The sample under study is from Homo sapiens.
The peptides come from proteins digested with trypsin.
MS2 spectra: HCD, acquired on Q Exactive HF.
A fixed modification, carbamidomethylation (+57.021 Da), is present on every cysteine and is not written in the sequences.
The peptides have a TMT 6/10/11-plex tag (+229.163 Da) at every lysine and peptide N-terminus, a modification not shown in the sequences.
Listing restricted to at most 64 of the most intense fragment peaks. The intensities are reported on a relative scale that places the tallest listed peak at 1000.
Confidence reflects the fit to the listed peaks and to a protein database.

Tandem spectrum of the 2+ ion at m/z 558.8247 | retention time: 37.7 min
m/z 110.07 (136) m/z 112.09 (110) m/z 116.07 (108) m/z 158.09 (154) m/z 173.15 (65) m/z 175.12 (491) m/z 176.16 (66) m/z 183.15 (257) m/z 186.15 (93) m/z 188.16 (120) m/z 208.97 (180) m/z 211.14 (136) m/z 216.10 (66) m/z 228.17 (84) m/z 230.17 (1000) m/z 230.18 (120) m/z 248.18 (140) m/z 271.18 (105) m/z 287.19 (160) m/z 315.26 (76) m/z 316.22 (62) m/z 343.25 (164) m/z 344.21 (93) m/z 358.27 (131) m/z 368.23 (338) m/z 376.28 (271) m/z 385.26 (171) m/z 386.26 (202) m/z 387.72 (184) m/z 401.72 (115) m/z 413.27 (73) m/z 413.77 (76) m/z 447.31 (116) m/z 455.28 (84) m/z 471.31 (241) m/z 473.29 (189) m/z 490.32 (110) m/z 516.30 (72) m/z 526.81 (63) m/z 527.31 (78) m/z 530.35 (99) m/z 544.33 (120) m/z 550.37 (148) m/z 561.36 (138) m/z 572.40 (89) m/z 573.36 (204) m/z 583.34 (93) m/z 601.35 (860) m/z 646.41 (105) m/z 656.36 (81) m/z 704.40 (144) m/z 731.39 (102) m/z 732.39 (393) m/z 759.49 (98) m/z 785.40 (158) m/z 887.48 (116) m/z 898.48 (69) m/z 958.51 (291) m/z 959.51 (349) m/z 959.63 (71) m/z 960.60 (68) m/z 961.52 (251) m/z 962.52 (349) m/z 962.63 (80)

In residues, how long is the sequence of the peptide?
It contains 8 residues.

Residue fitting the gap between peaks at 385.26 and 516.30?
The separation is 131.04, consistent with methionine (M) at residue mass 131.04.

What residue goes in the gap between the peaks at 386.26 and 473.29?
The residue mass of serine (S) is 87.03, which matches the gap of 87.03.

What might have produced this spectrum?
GVSQMPLR
Estimated confidence: 0.99

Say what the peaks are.
112.09 [R-17 immonium], 158.09 [y1-17], 175.12 [y1], 230.17 [whole tag], 271.18 [y2-17], 287.19 [b1], 358.27 [a2], 368.23 [y3-17], 385.26 [y3], 386.26 [b2], 455.28 [b3-18], 473.29 [b3], 516.30 [y4], 573.36 [a4], 583.34 [b4-18], 601.35 [b4], 704.40 [a5], 731.39 [y6], 732.39 [b5]

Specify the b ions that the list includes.
b1, b2, b3, b4 and b5.

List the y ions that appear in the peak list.
y1, y3, y4 and y6.

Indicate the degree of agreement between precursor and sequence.
The deviation from the calculated m/z of 558.8235 is +2.2 ppm.

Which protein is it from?
Bifunctional purine biosynthesis protein ATIC (ATIC, P31939), residues 200 to 207.